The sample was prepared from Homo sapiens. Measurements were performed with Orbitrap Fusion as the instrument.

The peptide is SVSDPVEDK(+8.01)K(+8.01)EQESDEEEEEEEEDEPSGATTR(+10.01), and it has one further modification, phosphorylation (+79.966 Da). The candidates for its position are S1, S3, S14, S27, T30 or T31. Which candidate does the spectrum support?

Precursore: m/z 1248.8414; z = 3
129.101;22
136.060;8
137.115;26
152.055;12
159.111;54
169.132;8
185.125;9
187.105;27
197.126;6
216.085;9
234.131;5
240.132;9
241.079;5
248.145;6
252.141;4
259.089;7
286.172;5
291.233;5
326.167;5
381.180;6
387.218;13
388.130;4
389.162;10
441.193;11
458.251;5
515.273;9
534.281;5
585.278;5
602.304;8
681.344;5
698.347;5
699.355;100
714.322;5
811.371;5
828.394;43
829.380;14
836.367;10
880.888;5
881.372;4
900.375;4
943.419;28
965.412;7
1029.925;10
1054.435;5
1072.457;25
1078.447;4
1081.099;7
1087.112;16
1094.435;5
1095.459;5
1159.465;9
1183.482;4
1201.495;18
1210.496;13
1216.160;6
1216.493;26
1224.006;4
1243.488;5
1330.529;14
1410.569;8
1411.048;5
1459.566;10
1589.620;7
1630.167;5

The ion evidence from b4 at 389.162 and b7 at 714.322 matches a modified S14 and not a modification on S3. What is seen for b2 at 187.105, b4 at 389.162 and b7 at 714.322 fits S14 and does not fit S1. The fragment evidence, y7 at 699.355, y8 at 828.394 and y9 at 943.419, agrees with S14 but not with S27. The residue carrying it is S14: SVSDPVEDK(+8.01)K(+8.01)EQES(+79.97)DEEEEEEEEDEPSGATTR(+10.01).

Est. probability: 95%
Labelled peaks: 159.111 [a2], 169.132 [internal PV-CO], 185.125 [y1], 187.105 [b2], 197.126 [internal PV], 241.079 [internal EE-H2O], 252.141 [internal DK(+8.01)], 259.089 [internal EE], 286.172 [y2], 326.167 [internal PVE], 381.180 [internal EDK(+8.01)], 387.218 [y3], 388.130 [internal EEE], 389.162 [b4], 441.193 [internal DPVE], 458.251 [y4], 515.273 [y5], 585.278 [b6], 602.304 [y6], 681.344 [y7-H2O], 699.355 [y7], 714.322 [b7], 811.371 [y8-NH3], 828.394 [y8], 836.367 [b15-H3PO4(2+)], 943.419 [y9], 965.412 [b17-H3PO4(2+)], 1029.925 [b18-H3PO4(2+)], 1054.435 [y10-H2O], 1072.457 [y10], 1094.435 [b19-H3PO4(2+)], 1183.482 [y11-H2O], 1201.495 [y11], 1216.160 [p-H3PO4(3+)], 1330.529 [y12], 1459.566 [y13]